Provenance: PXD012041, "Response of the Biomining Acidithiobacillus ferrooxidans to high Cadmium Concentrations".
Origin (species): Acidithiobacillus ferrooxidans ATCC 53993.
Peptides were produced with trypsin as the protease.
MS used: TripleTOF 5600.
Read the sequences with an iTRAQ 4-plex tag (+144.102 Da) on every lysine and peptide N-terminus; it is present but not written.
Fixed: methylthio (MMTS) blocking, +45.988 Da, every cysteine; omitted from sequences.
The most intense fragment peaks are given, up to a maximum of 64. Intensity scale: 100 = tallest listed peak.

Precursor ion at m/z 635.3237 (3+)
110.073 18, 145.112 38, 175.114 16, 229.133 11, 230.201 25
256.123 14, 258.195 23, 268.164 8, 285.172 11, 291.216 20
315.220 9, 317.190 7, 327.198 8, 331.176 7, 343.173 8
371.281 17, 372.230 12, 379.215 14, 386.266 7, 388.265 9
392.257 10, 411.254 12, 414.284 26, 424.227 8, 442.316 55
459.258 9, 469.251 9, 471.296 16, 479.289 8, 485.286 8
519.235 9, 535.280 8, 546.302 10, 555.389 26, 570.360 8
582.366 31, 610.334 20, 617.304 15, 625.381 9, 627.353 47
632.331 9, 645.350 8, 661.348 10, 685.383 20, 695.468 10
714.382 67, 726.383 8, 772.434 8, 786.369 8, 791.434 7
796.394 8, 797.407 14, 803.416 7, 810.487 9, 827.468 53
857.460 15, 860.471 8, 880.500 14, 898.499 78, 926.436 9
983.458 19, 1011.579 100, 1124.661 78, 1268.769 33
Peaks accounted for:
- 797.41: y7
- 926.44: y8 +E
- 983.46: y9 +G
- 258.20: b1 +L
- 372.23: b2 +N
- 471.30: b3 +V
- 229.13: y2-NH3
- 230.20: a1
- 110.07: immonium H
First choice: LNVVDVHGEVYTGMAR (probable)
Modified residues: only the fixed ones | Elemental formula: C80[13C]3H134N23[15N]O25S | Intensity explained: 12% | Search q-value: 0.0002 | Taxon: Acidithiobacillus ferrooxidans | Observed mass: 1902.949 Da | Stretches of unproven order: V4-H7, V10-R16